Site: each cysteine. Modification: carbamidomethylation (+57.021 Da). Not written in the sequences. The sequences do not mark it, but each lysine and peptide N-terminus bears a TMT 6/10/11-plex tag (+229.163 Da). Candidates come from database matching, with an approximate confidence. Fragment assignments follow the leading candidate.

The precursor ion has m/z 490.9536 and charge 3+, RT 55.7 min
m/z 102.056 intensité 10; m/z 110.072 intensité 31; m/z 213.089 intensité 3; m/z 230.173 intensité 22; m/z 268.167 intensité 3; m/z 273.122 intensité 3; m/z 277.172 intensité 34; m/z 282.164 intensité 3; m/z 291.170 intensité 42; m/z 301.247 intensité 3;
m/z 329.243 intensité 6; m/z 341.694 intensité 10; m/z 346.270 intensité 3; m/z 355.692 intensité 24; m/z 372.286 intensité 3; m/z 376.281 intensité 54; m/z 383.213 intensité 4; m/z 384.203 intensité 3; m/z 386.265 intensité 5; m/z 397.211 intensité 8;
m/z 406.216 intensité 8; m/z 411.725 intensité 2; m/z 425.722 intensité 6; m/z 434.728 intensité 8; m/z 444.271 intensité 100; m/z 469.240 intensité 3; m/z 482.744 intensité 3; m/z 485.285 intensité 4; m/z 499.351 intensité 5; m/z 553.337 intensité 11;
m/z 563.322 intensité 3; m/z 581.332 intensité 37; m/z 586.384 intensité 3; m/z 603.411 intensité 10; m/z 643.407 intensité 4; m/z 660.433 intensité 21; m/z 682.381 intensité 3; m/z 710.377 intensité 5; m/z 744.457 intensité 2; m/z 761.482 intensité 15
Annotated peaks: 102.056 is imm(E), 110.072 is imm(H), 230.173 is tag ion, 273.122 is internal-TGN, 282.164 is b(3)-18(2+), 291.170 is b(3)(2+), 301.247 is a(1), 329.243 is b(1), 355.692 is b(4)(2+), 376.281 is y(1), 397.211 is b(5)-18(2+), 406.216 is b(5)(2+), 425.722 is b(6)-18(2+), 434.728 is b(6)(2+), 444.271 is b(2), 482.744 is b(7)-18(2+), 485.285 is precursor-17(3+), 553.337 is a(3), 563.322 is b(3)-18, 581.332 is b(3), 586.384 is y(3)-17, 603.411 is y(3), 643.407 is y(4)-17, 660.433 is y(4), 682.381 is a(4), 710.377 is b(4), 744.457 is y(5)-17, 761.482 is y(5)
Proposed peptide: VDHETGNIK
P(correct): 99%
Competing matches: nothing close
Modifications: only the fixed ones | Molecular formula: C58[13C]8H109N15[15N]2O20 | Theoretical neutral mass: 1469.8244 Da | Explained intensity: 85% | Protein match: Rhodanese domain protein (Dhaf_1225, B8G167) | Organism: Desulfitobacterium hafniense | Residues whose order the peaks leave open: N7-I8

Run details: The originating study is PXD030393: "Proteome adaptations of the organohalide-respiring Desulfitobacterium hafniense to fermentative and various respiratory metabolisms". Organism(s): Desulfitobacterium hafniense DCB-2. Recorded for this sample: strain: DCB-2; material: cells; extract: OFF-Gel peptide fraction; fraction: 05. Digestion of the proteins employed trypsin. Instrument and fragmentation method: Orbitrap Fusion Lumos, HCD.